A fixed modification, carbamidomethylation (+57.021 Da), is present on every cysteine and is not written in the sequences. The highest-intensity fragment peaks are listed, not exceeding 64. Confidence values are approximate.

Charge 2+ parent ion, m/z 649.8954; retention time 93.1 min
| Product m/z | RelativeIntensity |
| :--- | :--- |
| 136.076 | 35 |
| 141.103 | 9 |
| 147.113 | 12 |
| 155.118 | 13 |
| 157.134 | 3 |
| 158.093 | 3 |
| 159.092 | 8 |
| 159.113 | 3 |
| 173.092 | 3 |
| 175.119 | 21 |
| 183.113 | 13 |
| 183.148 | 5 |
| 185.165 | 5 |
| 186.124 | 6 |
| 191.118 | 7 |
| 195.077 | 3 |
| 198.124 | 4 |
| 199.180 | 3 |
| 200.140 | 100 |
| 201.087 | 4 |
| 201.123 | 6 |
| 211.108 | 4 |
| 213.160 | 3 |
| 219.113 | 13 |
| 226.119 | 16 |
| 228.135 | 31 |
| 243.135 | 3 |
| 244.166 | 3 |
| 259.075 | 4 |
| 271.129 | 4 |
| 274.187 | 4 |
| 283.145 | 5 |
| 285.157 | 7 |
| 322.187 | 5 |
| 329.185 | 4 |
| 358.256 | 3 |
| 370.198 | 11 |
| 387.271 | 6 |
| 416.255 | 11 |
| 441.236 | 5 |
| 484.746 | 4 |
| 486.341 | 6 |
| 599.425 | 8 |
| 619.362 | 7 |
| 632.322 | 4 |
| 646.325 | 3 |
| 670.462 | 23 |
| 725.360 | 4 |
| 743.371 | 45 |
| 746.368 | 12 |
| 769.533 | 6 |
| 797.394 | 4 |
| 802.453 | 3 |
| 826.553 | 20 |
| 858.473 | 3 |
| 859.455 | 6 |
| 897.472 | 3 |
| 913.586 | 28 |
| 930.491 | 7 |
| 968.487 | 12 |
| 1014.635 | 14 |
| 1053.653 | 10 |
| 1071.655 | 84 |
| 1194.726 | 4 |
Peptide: NIGTSGVALVIVR (prob. 99%)
Modifications: none; Formula: C57H103N17O17; Precursor error: +3.4 ppm; Explained intensity: 53%; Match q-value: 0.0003; Source protein: Phosphoserine aminotransferase (692964, Q2F5M8); Taxon: Bombyx mori
Interpreted peaks:
175.119  y1
274.187  y2
387.271  y3
486.341  y4
599.425  y5
670.462  y6
769.533  y7
826.553  y8
913.586  y9
1014.635  y10
1071.655  y11
228.135  b2
285.157  b3
158.093  y1-NH3
1053.653  y11-H2O
211.108  b2-NH3
200.140  a2
185.165  internal LV-CO
213.160  internal LV

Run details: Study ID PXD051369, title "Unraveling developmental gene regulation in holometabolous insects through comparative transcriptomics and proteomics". The origin of the sample is Bombyx mori. Recorded for this sample: material: whole animal; time: egg, freshly laid (white); stage: egg. Digestion of the proteins employed trypsin. For these measurements the instrument was Orbitrap Exploris 480 and fragmentation was done by HCD.